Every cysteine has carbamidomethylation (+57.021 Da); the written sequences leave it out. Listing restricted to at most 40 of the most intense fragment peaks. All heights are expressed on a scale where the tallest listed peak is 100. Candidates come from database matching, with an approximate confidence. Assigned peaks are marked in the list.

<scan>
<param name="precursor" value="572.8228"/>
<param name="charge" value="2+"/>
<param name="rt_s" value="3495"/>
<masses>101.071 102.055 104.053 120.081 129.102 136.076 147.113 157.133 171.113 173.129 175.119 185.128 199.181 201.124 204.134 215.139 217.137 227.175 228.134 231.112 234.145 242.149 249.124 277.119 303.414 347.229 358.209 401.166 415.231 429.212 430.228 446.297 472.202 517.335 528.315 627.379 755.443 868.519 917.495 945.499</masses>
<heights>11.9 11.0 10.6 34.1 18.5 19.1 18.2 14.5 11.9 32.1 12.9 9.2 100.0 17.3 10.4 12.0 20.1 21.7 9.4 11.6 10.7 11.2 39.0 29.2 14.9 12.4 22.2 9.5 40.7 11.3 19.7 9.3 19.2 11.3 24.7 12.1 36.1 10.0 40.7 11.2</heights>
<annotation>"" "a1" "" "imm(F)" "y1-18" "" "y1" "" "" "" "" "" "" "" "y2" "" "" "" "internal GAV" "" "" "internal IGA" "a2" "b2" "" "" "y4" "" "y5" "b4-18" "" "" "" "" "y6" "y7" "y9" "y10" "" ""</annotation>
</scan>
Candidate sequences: {"EFIGAVIGPGGK": "99%"}
Modified residues: none
Formula: C53H85N13O15
Calculated mass: 1143.6288 Da
Share of listed intensity explained: 42%
Measured neutral mass: 1143.631 Da
Stretches of unproven order: E1-F2, G4-A5, P9-G10

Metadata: The protein sample was treated with trypsin for digestion. Fragmentation = HCD.